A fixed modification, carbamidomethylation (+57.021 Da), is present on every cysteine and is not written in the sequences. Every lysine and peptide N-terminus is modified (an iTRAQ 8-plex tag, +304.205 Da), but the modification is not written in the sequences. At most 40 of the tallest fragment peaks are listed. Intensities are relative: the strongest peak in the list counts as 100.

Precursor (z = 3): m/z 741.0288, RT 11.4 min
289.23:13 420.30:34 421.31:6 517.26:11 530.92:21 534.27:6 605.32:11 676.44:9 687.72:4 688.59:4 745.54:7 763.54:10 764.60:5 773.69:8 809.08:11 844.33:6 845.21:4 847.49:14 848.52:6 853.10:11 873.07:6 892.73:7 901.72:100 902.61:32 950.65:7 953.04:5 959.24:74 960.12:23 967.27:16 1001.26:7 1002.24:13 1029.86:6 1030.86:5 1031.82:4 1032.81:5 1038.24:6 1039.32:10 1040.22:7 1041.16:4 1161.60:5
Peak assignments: 289.23 (y3), 420.30 (b1), 421.31 (b1 iso1), 517.26 (y5), 530.92 (y11^2), 534.27 (b3), 605.32 (b4), 676.44 (b5), 763.54 (b6), 764.60 (b6 iso1), 773.69 (y16^2), 809.08 (y17^2), 847.49 (y9), 848.52 (y9 iso1), 853.10 (b16^2), 873.07 (y19^2), 901.72 (y20^2), 967.27 (b18^2), 1161.60 (b10)
Peptide: DGGAASPATEGRGGSEVEGGR (confident, 99%)
PTMs: only the fixed ones
Calculated mass: 2220.0674 Da
Precursor error: -1.3 ppm
Source protein: Cytoplasmic linker associated protein 1 (Clasp1, F1LNQ9)
Protein positions: 1258-1278

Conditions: Species: Rattus rattus. Sample conditions: material: INS-1E insulinoma cells; strain: INS-1E. Enzyme: trypsin. The instrument was LTQ Orbitrap Velos, and the fragmentation method was CID. MS2 resolution: low (0.5 m/z tolerance).